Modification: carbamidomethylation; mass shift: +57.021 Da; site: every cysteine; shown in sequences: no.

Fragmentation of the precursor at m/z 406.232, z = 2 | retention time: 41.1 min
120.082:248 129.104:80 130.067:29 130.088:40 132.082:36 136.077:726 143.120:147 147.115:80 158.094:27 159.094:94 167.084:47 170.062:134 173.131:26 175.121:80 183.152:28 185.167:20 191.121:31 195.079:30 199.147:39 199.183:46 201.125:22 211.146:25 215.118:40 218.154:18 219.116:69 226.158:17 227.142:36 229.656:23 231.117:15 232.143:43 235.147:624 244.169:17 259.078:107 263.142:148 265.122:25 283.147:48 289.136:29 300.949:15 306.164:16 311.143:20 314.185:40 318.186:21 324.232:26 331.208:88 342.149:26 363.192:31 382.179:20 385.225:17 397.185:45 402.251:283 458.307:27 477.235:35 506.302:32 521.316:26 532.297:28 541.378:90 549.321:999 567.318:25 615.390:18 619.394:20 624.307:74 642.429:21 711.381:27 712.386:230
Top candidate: VYFAVGR
Estimated probability: 0.99
Mods: none
Share of listed intensity explained: 67%
Bond coverage: 5 of 6
Peak identities:
y1+ 175.121
y2+ 232.143
y4+ 402.251
y5+ 549.321
y6+ 712.386
b2+ 263.142
y1-NH3+ 158.094
y2-NH3+ 215.118
y3-NH3+ 314.185
y4-NH3+ 385.225
y5-NH3+ 532.297
a2+ 235.147
int. FA-CO 191.121
int. FA 219.116
int. YF-CO 283.147
int. YF 311.143
int. FAV 318.186
int. YFA 382.179
Imm-F 120.082
Imm-Y 136.077

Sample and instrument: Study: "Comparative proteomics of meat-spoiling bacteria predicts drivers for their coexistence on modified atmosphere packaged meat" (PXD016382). Recorded for this sample: material: bacterial cells; medium: meat simulation medium; time: exponential growth phase. Proteins were subjected to digestion with trypsin. Setup: Q Exactive HF-X, HCD.